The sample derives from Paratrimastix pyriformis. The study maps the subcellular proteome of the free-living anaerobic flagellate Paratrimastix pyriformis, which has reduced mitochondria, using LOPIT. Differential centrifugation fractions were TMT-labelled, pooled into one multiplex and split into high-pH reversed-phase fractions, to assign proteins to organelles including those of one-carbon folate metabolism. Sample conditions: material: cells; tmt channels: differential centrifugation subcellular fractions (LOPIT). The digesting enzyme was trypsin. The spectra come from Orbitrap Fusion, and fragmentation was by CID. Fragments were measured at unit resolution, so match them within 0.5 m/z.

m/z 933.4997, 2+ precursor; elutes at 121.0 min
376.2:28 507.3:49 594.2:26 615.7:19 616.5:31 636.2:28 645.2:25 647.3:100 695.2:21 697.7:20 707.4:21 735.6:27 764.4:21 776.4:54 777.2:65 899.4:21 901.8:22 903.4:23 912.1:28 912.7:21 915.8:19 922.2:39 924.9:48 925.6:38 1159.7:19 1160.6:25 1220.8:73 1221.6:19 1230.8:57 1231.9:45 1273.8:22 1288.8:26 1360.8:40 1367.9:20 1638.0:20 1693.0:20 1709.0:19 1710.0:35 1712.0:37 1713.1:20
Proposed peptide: (tmt)-NYSLGYGFVEMK(tmt) - 99%
Modifications: a TMT 6/10/11-plex tag on the N-terminus and a TMT 6/10/11-plex tag on K12
Bond coverage: 6 of 11
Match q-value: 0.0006
Organism: Paratrimastix pyriformis
Neutral mass: 1864.985 Da
Peptide ends: one end was not made by the enzyme
Annotation: 507.3 -> y2 or b2, 924.9 -> precursor-H2O^2, 636.2 -> y3, 376.2 -> y1, 735.6 -> y4, 594.2 -> b3, 707.4 -> b4, 764.4 -> b5, 1159.7 -> y8